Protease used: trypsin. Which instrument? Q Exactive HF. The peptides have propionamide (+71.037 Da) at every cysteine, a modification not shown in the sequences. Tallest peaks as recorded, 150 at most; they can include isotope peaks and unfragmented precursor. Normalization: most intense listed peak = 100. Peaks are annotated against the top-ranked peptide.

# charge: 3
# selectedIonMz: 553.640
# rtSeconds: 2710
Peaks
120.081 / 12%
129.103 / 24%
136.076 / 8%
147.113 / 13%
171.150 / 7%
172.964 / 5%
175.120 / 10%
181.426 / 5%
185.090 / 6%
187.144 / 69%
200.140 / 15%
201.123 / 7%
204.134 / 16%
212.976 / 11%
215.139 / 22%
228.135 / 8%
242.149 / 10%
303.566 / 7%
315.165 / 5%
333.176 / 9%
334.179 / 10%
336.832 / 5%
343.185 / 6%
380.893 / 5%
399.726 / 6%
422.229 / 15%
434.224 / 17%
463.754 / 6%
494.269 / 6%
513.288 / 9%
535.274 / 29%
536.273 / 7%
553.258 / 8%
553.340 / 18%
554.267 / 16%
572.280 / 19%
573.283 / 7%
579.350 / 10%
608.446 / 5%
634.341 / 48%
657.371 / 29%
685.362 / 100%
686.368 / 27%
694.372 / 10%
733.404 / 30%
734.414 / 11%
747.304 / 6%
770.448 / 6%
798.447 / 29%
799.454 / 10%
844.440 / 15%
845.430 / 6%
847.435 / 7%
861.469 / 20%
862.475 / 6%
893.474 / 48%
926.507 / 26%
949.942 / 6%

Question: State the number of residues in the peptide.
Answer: Residue count: 16.

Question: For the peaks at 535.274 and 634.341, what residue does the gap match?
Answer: The interval measures 99.067 and matches valine (V), residue mass 99.068.

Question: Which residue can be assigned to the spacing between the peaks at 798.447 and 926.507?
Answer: The match is glutamine (Q): gap 128.060, residue mass 128.059.

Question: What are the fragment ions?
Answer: y1-18 = 129.10, y1 = 147.11, internal PS = 185.09, internal QV-28 = 200.14, internal SL = 201.12, y2 = 204.13, internal QV = 228.14, internal IQ = 242.15, y3-18 = 315.17, y3 = 333.18, b7-18(2+) = 334.18, b7(2+) = 343.19, b8(2+) = 399.73, y8-18(2+) = 422.23, y4 = 434.22, b9(2+) = 463.75, b10(2+) = 513.29, y5 = 535.27, y5 isotope = 536.27, b6 = 572.28, b6 isotope = 573.28, y6 = 634.34, a7 = 657.37, b7 = 685.36, b7 isotope = 686.37, y14-18(2+) = 694.37, y7 = 733.40, y7 isotope = 734.41, a8 = 770.45, b8 = 798.45, b8 isotope = 799.45, y8-17 = 844.44, y8 = 861.47, y8 isotope = 862.48, b9 = 926.51

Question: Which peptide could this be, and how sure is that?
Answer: RPSSGSLIQVVTTEGK, 0.99

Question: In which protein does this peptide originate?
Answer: Dihydropteridine reductase (QDPR, Q3T0Z7), residues 219 to 234.

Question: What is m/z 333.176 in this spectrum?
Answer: Peak at m/z 333.176, assigned y3: the last 3 residues (EGK), charge 1+.